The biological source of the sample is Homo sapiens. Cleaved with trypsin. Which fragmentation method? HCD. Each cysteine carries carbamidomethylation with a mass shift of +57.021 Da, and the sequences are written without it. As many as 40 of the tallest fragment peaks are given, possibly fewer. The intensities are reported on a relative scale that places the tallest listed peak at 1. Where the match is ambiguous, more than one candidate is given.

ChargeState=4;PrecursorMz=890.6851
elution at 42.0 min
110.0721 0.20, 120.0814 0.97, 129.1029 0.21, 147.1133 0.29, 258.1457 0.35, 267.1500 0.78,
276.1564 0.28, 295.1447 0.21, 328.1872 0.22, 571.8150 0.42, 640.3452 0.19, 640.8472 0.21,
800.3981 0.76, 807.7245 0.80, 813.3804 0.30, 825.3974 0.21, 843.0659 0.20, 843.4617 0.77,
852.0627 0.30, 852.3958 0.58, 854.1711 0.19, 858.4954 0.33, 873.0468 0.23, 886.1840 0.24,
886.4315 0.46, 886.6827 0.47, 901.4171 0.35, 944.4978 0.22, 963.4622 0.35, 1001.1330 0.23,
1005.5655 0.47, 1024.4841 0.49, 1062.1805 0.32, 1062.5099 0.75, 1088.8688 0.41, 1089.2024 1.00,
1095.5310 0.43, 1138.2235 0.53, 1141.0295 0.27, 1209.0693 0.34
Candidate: FFGNTWAEMYRNRYWKEHHFEGIALVEK picked at isotope +1
Estimated probability: 60%
Lower-ranked matches: FFGN(+0.98)TWAEMYRNRYWKEHHFEGIALVEK (15%); FFGNTWAEMYRN(+0.98)RYWKEHHFEGIALVEK (15%)
Precursor neutral mass: 3558.711 Da (M+1 peak)
Matched peaks, assuming the first:
110.0721: imm(H)
120.0814: imm(F)
129.1029: y(1)-H2O
147.1133: y(1)
258.1457: y(2)-H2O
267.1500: a(2)
276.1564: y(2)
295.1447: b(2)
571.8150: y(10)++
640.3452: y(11)++
640.8472: y(11)++ isotope
852.0627: b(19)+++
852.3958: b(19)+++ isotope
858.4954: y(8)
886.1840: precursor-NH3++++
886.4315: precursor-NH3++++ isotope
886.6827: precursor-NH3++++ 2nd isotope
1005.5655: y(9)
1024.4841: b(24)+++
1062.1805: b(25)+++
1062.5099: b(25)+++ isotope
1088.8688: y(26)+++
1089.2024: y(26)+++ isotope
1209.0693: b(18)++